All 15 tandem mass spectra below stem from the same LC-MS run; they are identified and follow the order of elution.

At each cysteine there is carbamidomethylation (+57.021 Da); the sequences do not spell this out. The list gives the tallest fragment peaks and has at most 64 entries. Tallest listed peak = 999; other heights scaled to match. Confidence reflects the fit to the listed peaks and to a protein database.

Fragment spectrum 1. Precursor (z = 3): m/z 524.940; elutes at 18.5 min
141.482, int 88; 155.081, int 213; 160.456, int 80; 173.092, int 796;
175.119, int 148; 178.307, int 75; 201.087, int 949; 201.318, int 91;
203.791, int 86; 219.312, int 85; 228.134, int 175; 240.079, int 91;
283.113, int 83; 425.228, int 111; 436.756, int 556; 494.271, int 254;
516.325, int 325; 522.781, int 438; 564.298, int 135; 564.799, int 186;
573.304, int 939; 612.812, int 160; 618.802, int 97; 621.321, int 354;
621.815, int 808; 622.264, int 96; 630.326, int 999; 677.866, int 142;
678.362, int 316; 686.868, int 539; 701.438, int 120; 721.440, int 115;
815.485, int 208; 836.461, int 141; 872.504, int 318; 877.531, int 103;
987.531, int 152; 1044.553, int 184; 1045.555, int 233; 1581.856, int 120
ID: AELNTGDGGGGKGGKVR
P(correct): 99%
PTMs: none
Molecular formula: C63H109N23O24
Species: Flavobacterium johnsoniae
Precursor neutral mass: 1571.798 Da
Ion assignments: 630.326: y14^2, 201.087: b2, 573.304: y13^2, 621.815: y14-NH3^2, 173.092: a2, 436.756: y10^2, 686.868: y15^2, 522.781: y12^2, 621.321: y14-H2O^2, 516.325: y5, 872.504: y10, 494.271: y11^2, 1045.555: y12 M+1, 815.485: y9, 564.799: y13-H2O^2 M+1, 1044.553: y12, 228.134: internal LN, 987.531: y11, 175.119: y1, 677.866: y15-H2O^2, 564.298: y13-H2O^2, 701.438: y7

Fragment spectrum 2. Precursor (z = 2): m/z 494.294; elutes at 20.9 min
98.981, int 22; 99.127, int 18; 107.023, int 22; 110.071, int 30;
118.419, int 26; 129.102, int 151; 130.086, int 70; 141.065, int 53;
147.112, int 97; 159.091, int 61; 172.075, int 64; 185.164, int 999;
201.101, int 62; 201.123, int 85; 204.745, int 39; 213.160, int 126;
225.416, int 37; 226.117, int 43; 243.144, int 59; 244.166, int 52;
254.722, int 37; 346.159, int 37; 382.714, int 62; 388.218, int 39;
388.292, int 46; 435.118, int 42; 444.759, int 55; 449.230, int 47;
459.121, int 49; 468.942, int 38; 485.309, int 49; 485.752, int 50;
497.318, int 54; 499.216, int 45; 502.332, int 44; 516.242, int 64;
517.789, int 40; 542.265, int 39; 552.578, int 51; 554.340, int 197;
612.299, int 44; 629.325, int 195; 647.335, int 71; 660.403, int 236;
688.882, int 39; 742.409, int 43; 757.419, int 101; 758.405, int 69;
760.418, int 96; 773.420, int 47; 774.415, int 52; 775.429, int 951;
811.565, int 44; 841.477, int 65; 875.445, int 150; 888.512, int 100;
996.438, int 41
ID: VIDGTNKIK
P(correct): 99%
PTMs: none
Molecular formula: C43H78N12O14
Species: Flavobacterium johnsoniae
Precursor neutral mass: 986.573 Da
Ion assignments: 185.164: a2, 775.429: y7, 660.403: y6, 129.102: y1-H2O, 213.160: b2, 757.419: y7-H2O, 888.512: y8, 147.112: y1, 130.086: y1-NH3, 758.405: y7-NH3, 841.477: b8, 243.144: internal NK, 444.759: y8^2, 485.309: y4-NH3, 388.292: y3, 502.332: y4, 388.218: y7^2

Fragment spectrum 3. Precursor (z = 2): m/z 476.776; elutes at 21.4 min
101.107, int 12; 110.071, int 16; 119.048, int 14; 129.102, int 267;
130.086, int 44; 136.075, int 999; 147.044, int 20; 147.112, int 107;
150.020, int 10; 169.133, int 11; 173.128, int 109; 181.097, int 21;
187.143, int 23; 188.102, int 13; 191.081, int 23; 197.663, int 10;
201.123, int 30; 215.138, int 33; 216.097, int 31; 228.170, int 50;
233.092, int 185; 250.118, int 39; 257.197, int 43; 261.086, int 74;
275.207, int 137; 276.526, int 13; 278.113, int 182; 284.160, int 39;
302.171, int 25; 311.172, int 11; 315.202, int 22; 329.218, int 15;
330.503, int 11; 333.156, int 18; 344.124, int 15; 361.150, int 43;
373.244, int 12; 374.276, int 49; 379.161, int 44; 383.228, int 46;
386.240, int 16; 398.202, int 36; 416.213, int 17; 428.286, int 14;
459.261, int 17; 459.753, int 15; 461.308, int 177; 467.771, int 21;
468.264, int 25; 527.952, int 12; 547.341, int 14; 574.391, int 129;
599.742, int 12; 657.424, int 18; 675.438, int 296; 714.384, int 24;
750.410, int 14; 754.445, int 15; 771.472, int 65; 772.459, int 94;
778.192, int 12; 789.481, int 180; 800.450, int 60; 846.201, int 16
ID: YNTLSVKK
P(correct): 99%
PTMs: none
Molecular formula: C43H73N11O13
Species: Flavobacterium johnsoniae
Precursor neutral mass: 951.537 Da
Ion assignments: 136.075: imm(Y), 675.438: y6, 129.102: y1-H2O, 278.113: b2, 789.481: y7, 461.308: y4, 275.207: y2, 574.391: y5, 173.128: internal LS-CO, 147.112: y1, 772.459: y7-NH3, 261.086: b2-NH3, 771.472: y7-H2O, 228.170: internal VK, 374.276: y3, 130.086: y1-NH3, 379.161: b3, 361.150: b3-H2O, 257.197: y2-H2O, 250.118: a2, 284.160: internal TLS-H2O, 215.138: internal TL, 216.097: internal NT, 201.123: internal LS, 302.171: internal TLS, 468.264: precursor-NH3^2, 187.143: internal TL-CO, 315.202: internal SVK, 467.771: precursor-H2O^2, 657.424: y6-H2O, 416.213: internal NTLS, 386.240: y7-H2O^2, 329.218: y6-H2O^2, 428.286: internal LSVK, 188.102: internal NT-CO, 101.107: imm(K)

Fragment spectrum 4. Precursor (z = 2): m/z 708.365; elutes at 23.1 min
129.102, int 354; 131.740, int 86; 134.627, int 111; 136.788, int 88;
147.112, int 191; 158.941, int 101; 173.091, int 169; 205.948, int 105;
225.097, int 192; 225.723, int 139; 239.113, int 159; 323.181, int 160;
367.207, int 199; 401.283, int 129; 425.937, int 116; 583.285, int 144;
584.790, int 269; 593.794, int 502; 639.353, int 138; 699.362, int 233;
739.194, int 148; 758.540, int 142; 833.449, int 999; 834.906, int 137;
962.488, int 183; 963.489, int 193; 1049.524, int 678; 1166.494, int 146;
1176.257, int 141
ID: KTHSEPGTNFGLK
P(correct): 90%
PTMs: none
Molecular formula: C62H98N18O20
Species: Flavobacterium johnsoniae
Precursor neutral mass: 1414.715 Da
Ion assignments: 833.449: y8, 1049.524: y10, 593.794: y11^2, 129.102: y1-H2O, 584.790: y11-H2O^2, 699.362: precursor-H2O^2, 367.207: b3, 963.489: y9 M+1, 225.097: internal HS, 147.112: y1, 962.488: y9, 239.113: internal TH, 583.285: b5

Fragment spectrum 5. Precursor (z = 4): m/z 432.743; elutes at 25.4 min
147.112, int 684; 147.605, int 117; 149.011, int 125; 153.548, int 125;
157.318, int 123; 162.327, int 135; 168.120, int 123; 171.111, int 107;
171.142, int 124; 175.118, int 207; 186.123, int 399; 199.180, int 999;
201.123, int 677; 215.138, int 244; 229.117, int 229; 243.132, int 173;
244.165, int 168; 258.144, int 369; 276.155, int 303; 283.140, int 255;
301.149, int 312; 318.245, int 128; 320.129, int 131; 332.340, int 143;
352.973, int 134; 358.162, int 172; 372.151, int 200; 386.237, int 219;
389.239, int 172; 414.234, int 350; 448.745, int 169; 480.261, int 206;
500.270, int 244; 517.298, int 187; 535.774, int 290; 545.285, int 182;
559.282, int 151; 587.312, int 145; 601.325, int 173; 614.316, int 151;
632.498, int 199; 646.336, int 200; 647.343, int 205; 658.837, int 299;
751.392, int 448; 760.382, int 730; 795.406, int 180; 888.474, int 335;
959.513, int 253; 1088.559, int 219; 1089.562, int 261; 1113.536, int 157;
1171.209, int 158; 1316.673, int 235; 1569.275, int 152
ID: LIGKDIEAKNEQLEK
P(correct): 99%
PTMs: none
Molecular formula: C75H130N20O26
Species: Flavobacterium johnsoniae
Precursor neutral mass: 1726.943 Da
Ion assignments: 199.180: a2, 760.382: y6, 147.112: y1, 201.123: internal DI-CO, 751.392: y13^2, 186.123: internal GK, 258.144: y2-H2O, 414.234: internal IGKD, 888.474: y7, 301.149: internal GKD, 276.155: y2, 658.837: y11^2, 535.774: y9-H2O^2, 1089.562: y9 M+1, 959.513: y8, 500.270: y4-NH3, 215.138: internal IE-CO, 1316.673: y11, 229.117: internal DI, 1088.559: y9, 480.261: y8^2, 646.336: y5, 372.151: internal NEQ, 517.298: y4, 243.132: internal IE, 601.325: y10^2, 358.162: internal DIE, 389.239: y3, 171.111: internal IG

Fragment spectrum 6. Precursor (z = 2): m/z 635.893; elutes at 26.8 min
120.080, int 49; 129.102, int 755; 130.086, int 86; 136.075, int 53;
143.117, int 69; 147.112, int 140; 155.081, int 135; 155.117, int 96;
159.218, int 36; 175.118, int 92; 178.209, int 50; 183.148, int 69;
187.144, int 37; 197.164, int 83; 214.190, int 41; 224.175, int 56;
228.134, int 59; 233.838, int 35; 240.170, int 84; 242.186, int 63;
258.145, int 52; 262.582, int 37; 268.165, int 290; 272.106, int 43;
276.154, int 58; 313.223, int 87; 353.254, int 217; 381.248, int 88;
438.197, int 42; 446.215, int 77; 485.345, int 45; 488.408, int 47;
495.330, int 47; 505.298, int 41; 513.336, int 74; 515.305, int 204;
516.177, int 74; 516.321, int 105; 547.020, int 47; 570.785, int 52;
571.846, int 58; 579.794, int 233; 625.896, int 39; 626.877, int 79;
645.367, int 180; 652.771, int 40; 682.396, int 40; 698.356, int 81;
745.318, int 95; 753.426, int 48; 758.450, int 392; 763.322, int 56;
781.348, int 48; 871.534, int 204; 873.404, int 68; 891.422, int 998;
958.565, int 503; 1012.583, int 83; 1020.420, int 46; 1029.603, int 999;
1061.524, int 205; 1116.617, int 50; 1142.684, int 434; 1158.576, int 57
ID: KLASILENKVR
P(correct): 99%
PTMs: none
Molecular formula: C56H103N17O16
Species: Flavobacterium johnsoniae
Precursor neutral mass: 1269.771 Da
Ion assignments: 1029.603: y9, 958.565: y8, 1142.684: y10, 758.450: y6, 515.305: y9^2, 871.534: y7, 645.367: y5, 516.321: y4, 175.118: y1, 313.223: b3, 1012.583: y9-NH3, 513.336: b5, 242.186: b2, 571.846: y10^2, 224.175: b2-H2O, 495.330: b5-H2O, 485.345: a5, 214.190: a2

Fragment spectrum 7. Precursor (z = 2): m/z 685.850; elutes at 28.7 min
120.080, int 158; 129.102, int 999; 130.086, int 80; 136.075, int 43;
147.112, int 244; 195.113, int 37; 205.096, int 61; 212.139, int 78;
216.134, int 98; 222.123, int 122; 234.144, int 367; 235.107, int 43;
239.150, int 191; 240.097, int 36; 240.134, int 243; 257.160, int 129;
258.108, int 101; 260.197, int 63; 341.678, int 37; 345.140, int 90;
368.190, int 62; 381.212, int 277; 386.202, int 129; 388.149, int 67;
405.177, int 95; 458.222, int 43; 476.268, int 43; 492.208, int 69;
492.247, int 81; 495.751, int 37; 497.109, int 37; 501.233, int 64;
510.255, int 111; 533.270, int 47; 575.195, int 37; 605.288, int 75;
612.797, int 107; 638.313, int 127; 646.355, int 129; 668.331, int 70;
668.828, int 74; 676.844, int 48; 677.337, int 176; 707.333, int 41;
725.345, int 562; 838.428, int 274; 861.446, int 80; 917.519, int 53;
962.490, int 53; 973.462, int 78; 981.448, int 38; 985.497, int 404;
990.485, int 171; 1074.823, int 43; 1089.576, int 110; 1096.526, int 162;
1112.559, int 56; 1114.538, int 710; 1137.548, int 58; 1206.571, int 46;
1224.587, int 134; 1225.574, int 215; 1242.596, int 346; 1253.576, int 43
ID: KQEFLSQEFSK
P(correct): 99%
PTMs: none
Molecular formula: C62H95N15O20
Species: Flavobacterium johnsoniae
Precursor neutral mass: 1369.685 Da
Ion assignments: 129.102: y1-H2O, 1114.538: y9, 725.345: y6, 985.497: y8, 234.144: y2, 1242.596: y10, 381.212: y3, 838.428: y7, 147.112: y1, 240.134: b2-NH3, 1225.574: y10-NH3, 239.150: b2-H2O, 677.337: precursor-NH3^2, 990.485: b8, 1096.526: y9-H2O, 120.080: imm(F), 1224.587: b10, 386.202: b3, 646.355: b5, 257.160: b2, 638.313: y5, 510.255: y4, 612.797: b10^2, 258.108: internal QE, 216.134: y2-H2O, 405.177: internal QEF, 345.140: internal SQE, 492.247: y4-H2O, 130.086: y1-NH3, 861.446: b7, 973.462: b8-NH3, 492.208: internal SQEF, 368.190: b3-H2O, 1137.548: b9, 962.490: a8, 676.844: precursor-H2O^2, 533.270: b4, 1206.571: b10-H2O, 235.107: internal FS, 458.222: internal LSQE, 707.333: y6-H2O, 495.751: b8^2, 240.097: internal QE-H2O

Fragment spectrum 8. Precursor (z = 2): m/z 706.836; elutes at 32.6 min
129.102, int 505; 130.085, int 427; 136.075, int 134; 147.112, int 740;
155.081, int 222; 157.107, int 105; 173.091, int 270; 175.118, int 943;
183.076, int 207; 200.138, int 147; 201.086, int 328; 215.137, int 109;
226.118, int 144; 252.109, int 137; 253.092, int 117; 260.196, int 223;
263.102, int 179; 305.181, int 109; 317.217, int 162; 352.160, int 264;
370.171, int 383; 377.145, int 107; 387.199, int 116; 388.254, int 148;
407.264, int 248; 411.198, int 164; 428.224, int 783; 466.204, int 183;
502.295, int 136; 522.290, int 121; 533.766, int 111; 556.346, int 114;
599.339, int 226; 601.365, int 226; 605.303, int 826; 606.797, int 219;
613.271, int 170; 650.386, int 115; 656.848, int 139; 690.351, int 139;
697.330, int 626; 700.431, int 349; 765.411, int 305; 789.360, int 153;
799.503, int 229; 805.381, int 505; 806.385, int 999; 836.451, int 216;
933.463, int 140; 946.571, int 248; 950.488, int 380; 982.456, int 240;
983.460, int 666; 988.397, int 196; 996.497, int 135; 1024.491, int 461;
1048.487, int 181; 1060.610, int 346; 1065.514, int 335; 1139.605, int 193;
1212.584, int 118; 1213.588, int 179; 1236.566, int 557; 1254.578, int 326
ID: EAFDNADKDFLK
P(correct): 99%
PTMs: none
Molecular formula: C63H93N15O22
Species: Flavobacterium johnsoniae
Precursor neutral mass: 1411.657 Da
Ion assignments: 147.112: y1, 129.102: y1-H2O, 130.085: y1-NH3, 950.488: y8, 1065.514: y9, 201.086: b2, 765.411: y6, 173.091: a2, 407.264: y3, 260.196: y2, 606.797: y10^2, 836.451: y7, 183.076: b2-H2O, 988.397: b9-H2O, 1048.487: y9-NH3, 933.463: y8-NH3, 522.290: y4, 1212.584: y10, 650.386: y5, 377.145: internal FDN
Looks chimeric with: RGVDYVDFAPDR, charge 2, m/z 705.34; its peaks: 175.118: y1, 387.199: y3, 428.224: b4, 605.303: y5, 690.351: b6, 805.381: b7, 982.456: y8

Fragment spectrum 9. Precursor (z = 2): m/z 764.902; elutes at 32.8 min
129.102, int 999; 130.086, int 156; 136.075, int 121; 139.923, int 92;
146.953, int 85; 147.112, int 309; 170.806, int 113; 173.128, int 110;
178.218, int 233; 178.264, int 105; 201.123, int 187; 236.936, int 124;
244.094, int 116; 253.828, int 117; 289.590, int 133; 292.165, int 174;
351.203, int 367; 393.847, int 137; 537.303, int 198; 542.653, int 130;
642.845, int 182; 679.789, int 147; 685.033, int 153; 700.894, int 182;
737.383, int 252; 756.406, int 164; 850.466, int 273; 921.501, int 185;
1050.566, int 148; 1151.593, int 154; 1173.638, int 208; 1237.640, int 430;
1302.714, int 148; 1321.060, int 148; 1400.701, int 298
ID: KYSTQAIAESVGFK
P(correct): 99%
PTMs: none
Molecular formula: C69H109N17O22
Species: Flavobacterium johnsoniae
Precursor neutral mass: 1527.789 Da
Ion assignments: 129.102: y1-H2O, 1237.640: y12, 351.203: y3, 147.112: y1, 1400.701: y13, 850.466: y8, 737.383: y7, 537.303: y5, 921.501: y9, 292.165: b2, 130.086: y1-NH3, 136.075: imm(Y)

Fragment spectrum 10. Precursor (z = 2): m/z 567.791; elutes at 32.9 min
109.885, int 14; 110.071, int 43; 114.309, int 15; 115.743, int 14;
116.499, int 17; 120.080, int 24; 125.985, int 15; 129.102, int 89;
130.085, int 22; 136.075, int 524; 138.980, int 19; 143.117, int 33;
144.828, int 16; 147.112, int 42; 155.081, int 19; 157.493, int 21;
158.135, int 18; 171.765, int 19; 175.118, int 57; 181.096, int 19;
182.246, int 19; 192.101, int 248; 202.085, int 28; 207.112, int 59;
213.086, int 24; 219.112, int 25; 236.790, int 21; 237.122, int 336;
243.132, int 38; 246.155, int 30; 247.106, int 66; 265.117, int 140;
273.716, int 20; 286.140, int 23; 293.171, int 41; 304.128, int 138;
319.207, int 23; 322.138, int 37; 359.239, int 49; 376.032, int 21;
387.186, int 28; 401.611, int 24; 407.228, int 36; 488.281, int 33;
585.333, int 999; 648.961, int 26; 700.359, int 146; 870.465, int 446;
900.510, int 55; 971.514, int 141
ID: YTGLDPEIAR
P(correct): 99%
PTMs: none
Molecular formula: C50H79N13O17
Species: Flavobacterium johnsoniae
Precursor neutral mass: 1133.567 Da
Ion assignments: 585.333: y5, 136.075: imm(Y), 870.465: y8, 237.122: a2, 700.359: y6, 971.514: y9, 265.117: b2, 304.128: b3-H2O, 247.106: b2-H2O, 175.118: y1, 359.239: y3, 293.171: y5^2, 243.132: internal EI, 322.138: b3, 407.228: y7^2, 488.281: y4, 246.155: y2, 387.186: internal TGLD, 213.086: internal DP, 286.140: internal GLD

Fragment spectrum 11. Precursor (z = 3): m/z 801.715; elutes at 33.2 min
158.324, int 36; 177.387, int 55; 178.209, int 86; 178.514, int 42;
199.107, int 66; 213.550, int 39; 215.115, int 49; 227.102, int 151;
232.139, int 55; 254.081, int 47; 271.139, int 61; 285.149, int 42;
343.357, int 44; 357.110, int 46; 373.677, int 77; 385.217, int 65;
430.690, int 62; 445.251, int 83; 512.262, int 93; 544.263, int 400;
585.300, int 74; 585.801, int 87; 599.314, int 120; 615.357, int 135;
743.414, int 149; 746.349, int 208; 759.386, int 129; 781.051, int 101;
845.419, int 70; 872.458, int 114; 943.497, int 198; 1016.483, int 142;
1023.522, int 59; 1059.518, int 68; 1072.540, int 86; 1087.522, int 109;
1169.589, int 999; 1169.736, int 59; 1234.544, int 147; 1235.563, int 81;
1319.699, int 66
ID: RIDDVM(+15.99)VGNAM(+15.99)PEAEQGLNVGR
P(correct): 99%
PTMs: oxidation on M6 and oxidation on M11
Molecular formula: C97H163N31O36S2
Species: Flavobacterium johnsoniae
Precursor neutral mass: 2402.123 Da
Ion assignments: 1169.589: y11, 544.263: b10^2, 746.349: b6, 943.497: y9, 227.102: internal PE, 743.414: y7, 1234.544: b11, 1016.483: b9, 615.357: y6, 599.314: b5, 872.458: y8, 1087.522: b10, 585.801: y11^2 M+1, 1072.540: y10, 445.251: y4, 373.677: b6^2, 585.300: y11^2, 845.419: b7, 1059.518: a10, 199.107: internal PE-CO, 385.217: b3, 271.139: internal VGN, 1023.522: b10-CH4SO, 232.139: y2, 215.115: y2-NH3

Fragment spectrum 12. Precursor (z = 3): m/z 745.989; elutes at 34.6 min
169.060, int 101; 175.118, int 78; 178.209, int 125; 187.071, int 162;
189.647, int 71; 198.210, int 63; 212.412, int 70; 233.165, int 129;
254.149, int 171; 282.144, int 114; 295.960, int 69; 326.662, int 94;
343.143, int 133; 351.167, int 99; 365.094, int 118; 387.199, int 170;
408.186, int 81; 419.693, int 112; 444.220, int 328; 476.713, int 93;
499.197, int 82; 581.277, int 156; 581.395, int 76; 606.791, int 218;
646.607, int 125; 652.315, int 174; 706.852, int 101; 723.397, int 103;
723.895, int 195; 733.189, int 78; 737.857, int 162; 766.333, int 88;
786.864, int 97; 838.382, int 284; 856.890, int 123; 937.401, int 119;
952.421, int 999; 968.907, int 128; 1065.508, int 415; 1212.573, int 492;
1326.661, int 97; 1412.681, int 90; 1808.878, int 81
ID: EGICGM(+15.99)CSLFINGEAHGPDR
P(correct): 99%
PTMs: oxidation on M6
Molecular formula: C91H142N28O32S3
Species: Flavobacterium johnsoniae
Precursor neutral mass: 2234.945 Da
Ion assignments: 952.421: y9, 1212.573: y11, 1065.508: y10, 444.220: y4, 838.382: y8, 606.791: y11^2, 652.315: y6, 387.199: y3, 187.071: b2, 581.277: y5, 968.907: y17^2, 365.094: internal CGM(+15.99), 282.144: b3-H2O, 419.693: y8^2, 706.852: y13^2, 169.060: b2-H2O, 786.864: y14^2, 326.662: y6^2, 476.713: y9^2, 1412.681: y13, 499.197: b5-H2O, 175.118: y1

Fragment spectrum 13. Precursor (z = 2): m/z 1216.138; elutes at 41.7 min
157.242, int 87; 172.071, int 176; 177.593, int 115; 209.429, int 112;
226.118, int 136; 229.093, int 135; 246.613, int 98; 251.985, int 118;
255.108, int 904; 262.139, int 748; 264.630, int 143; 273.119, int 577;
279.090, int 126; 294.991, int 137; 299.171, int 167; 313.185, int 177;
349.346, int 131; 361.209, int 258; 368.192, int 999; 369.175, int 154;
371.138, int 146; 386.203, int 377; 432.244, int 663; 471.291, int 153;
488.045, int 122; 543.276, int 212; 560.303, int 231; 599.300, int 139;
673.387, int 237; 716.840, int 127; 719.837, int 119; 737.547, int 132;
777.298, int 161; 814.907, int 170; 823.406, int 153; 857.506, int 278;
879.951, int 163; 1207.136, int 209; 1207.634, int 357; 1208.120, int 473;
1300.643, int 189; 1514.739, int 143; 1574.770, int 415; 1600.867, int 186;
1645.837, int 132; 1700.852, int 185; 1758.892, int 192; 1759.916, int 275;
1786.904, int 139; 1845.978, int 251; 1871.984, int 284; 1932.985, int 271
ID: NGTLISSGTGQTSRVDALIQAVDK
P(correct): 99%
PTMs: none
Molecular formula: C101H175N31O38
Species: Flavobacterium johnsoniae
Precursor neutral mass: 2430.261 Da
Ion assignments: 368.192: b4-H2O, 255.108: b3-H2O, 262.139: y2, 432.244: y4, 273.119: b3, 1574.770: b16, 386.203: b4, 1207.634: precursor-NH3^2, 1871.984: b19, 857.506: y8, 1932.985: y19, 361.209: y3, 1845.978: y18, 673.387: y6, 560.303: y5, 543.276: y5-NH3, 1207.136: precursor-H2O^2, 1758.892: b18, 1600.867: y15, 313.185: internal IQA, 172.071: b2, 814.907: b17-NH3^2, 299.171: internal QAV, 879.951: b18^2, 369.175: b4-NH3, 823.406: b17^2, 1645.837: b17

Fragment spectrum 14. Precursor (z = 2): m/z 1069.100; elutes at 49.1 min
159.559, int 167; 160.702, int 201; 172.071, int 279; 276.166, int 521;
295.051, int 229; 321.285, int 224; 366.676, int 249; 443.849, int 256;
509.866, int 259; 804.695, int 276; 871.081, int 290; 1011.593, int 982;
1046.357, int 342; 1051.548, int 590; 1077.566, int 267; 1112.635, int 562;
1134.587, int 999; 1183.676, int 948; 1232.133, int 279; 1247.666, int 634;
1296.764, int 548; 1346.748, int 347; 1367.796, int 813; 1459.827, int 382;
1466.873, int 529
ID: INQDSIVALATPSGAGAIAVIR
P(correct): 90%
PTMs: none
Molecular formula: C93H161N27O30
Species: Flavobacterium johnsoniae
Precursor neutral mass: 2136.185 Da
Ion assignments: 1011.593: y11, 1183.676: y13, 1367.796: y15, 1112.635: y12, 1296.764: y14, 1466.873: y16

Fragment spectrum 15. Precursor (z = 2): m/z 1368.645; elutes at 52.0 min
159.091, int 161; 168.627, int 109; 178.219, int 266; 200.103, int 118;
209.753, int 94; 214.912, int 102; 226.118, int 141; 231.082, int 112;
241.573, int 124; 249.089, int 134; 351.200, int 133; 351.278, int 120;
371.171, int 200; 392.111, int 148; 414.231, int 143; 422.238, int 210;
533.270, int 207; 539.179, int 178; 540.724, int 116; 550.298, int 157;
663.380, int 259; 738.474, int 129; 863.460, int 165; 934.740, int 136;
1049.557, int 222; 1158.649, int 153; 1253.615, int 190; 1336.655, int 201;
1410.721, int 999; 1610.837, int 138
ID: TTWFM(+15.99)EDAQSLPTYSVAEIQAGFK
P(correct): 90%
PTMs: oxidation on M5
Molecular formula: C124H182N28O40S
Species: Flavobacterium johnsoniae
Precursor neutral mass: 2735.275 Da
Ion assignments: 1410.721: y13, 663.380: y6, 1049.557: y10, 422.238: y4, 533.270: y5-NH3, 371.171: b3-H2O, 539.179: internal FM(+15.99)ED, 863.460: y8, 159.091: imm(W), 550.298: y5, 392.111: internal M(+15.99)ED, 1610.837: y15, 351.200: y3, 200.103: internal AQ

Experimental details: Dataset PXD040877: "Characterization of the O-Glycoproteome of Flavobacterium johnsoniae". The sample was sourced from Flavobacterium johnsoniae UW101. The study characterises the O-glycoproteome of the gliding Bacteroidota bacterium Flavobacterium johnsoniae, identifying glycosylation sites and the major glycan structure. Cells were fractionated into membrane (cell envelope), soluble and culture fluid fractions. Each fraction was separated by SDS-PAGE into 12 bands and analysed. The sample: strain: UW101; extract: SDS-PAGE gel bands, trypsin digest. The proteins had been digested by trypsin. Measured on Orbitrap Fusion Lumos.